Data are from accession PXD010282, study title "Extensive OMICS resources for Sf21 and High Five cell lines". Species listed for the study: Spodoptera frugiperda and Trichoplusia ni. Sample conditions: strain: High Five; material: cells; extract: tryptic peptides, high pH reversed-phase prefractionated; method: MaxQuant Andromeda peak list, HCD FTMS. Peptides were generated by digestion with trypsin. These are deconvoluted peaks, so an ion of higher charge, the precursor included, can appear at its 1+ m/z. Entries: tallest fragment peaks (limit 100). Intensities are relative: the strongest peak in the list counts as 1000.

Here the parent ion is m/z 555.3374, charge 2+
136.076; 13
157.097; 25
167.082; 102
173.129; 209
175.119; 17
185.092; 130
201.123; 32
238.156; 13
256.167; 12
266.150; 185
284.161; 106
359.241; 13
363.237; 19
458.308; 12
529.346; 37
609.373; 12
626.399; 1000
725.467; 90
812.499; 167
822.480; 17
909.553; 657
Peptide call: SIPSVPAVALR 0.99
Calculated mass: 1108.6604 Da | Mass error: -0.2 ppm | Intensity explained: 99% | Cleavages seen: 9 of 10 | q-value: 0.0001 | From protein: Phosphatidylinositol 4-phosphate 3-kinase C2 domain-containing subunit alpha isoform X1 (LOC113507614, A0A7E5X1F8) | Protein positions: 414-424 | Organism: Trichoplusia ni
Peak identities:
- 157.097: int. PS-CO
- 167.082: int. PS-H2O
- 173.129: a2
- 175.119: y1
- 185.092: int. PS
- 201.123: b2
- 266.150: int. PSV-H2O
- 284.161: int. PSV
- 359.241: y3
- 363.237: y7 2+
- 458.308: y4
- 529.346: y5
- 609.373: y6-NH3
- 626.399: y6
- 725.467: y7
- 812.499: y8
- 822.480: b9
- 909.553: y9